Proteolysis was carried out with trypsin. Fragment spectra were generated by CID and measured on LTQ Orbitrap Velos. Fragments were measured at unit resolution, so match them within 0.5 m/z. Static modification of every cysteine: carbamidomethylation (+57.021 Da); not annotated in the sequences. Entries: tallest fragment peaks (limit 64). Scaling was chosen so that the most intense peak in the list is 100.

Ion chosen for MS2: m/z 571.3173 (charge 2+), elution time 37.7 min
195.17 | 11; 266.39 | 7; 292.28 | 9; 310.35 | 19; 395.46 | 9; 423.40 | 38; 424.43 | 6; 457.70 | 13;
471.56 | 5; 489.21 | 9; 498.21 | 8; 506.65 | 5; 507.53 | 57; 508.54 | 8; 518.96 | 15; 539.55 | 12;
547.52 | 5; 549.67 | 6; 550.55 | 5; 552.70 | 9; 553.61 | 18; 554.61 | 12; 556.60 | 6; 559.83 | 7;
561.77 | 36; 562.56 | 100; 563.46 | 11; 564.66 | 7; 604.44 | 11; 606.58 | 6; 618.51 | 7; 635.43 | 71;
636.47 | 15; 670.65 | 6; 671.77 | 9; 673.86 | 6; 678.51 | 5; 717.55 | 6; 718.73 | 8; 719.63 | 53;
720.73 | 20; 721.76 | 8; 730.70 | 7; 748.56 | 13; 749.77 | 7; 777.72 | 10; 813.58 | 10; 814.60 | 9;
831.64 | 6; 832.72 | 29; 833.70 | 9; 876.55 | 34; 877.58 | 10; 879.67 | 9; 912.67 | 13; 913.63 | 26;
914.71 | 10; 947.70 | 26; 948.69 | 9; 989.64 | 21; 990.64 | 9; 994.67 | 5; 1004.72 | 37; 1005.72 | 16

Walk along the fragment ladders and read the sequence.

Precursor m/z 571.3173, charge 2+, neutral mass 1140.620 Da.

From the C-terminus, the y series, with water plus one proton (19.018) as its origin:
y2 266.39: +247.37 = a gap, perhaps C(+57.02) + S
y4 507.53: +241.14 = a gap, perhaps K/Q + L/I
y6 719.63: +212.10 = a gap, perhaps D + P, or L/I + V
y7 832.72: +113.09 = L/I
y8 947.70: +114.98 = D
y9 1004.72: +57.02 = G
Subtracting the last y ion from MH+: 136.91 = H

Reading the b ions from the N-terminus, with a proton (1.007) as the start:
b2 195.17: +194.16 = a gap, perhaps G + H, or P + P
b3 310.35: +115.18 = D
b4 423.40: +113.05 = L/I
b6 635.43: +212.03 = a gap, perhaps D + P, or L/I + V
b7 748.56: +113.13 = L/I
b8 876.55: +127.99 = K/Q
b9 989.64: +113.09 = L/I
From the final b ion to the full peptide (MH+, water subtracted): 133.98 = a gap of unknown composition

Partial sequence: HGDL{212.03}L(K/Q)L{133.98}. Read L as L or I.

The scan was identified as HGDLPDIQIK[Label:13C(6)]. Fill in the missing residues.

212.03 = PD (calculated 212.080)
133.98 = K[Label:13C(6)] (calculated 134.115)
Its calculated mass is 1140.623 Da, and the precursor gives 1140.620.

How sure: 99%
Peaks accounted for: 195.17 b2 | 266.39 y2 | 292.28 b3-H2O | 310.35 b3 | 423.40 b4 | 424.43 b4 M+1 | 507.53 y4 | 508.54 y4 M+1 | 562.56 prec-H2O++ | 635.43 b6 | 636.47 b6 M+1 | 719.63 y6 | 720.73 y6 M+1 | 748.56 b7 | 832.72 y7 | 833.70 y7 M+1 | 876.55 b8 | 877.58 b8 M+1 | 947.70 y8 | 948.69 y8 M+1 | 989.64 b9 | 990.64 b9 M+1 | 1004.72 y9 | 1005.72 y9 M+1